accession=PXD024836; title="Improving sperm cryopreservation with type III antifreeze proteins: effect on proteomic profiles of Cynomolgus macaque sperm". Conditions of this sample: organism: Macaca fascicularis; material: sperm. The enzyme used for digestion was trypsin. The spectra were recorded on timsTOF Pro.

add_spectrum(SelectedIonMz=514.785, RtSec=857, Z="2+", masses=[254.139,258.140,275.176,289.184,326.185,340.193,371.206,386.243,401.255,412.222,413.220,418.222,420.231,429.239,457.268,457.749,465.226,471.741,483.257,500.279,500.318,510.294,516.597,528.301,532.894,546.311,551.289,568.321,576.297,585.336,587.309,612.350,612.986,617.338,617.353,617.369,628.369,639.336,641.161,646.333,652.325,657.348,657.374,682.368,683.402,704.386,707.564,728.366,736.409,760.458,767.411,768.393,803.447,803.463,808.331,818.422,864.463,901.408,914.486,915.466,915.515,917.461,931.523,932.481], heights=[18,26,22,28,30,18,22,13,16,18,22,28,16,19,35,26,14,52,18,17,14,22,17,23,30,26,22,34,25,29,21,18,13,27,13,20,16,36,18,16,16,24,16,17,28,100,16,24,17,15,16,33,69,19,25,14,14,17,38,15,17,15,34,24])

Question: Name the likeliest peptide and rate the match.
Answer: PQVSAKAAEK
How sure: near certain, 99%
Other possibilities: nothing close

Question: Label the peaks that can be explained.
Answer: y2-H2O 258.140, int(VSAK) 386.243, b4 412.222, y4 418.222, y9-H2O^2+ 457.268, y9-NH3^2+ 457.749, b5 483.257, y6 617.369, y7 704.386, b8-NH3 736.409, y8 803.463, b9-H2O 864.463, y9-NH3 914.486, y9 931.523

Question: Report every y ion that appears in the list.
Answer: y4, y6, y7, y8 and y9.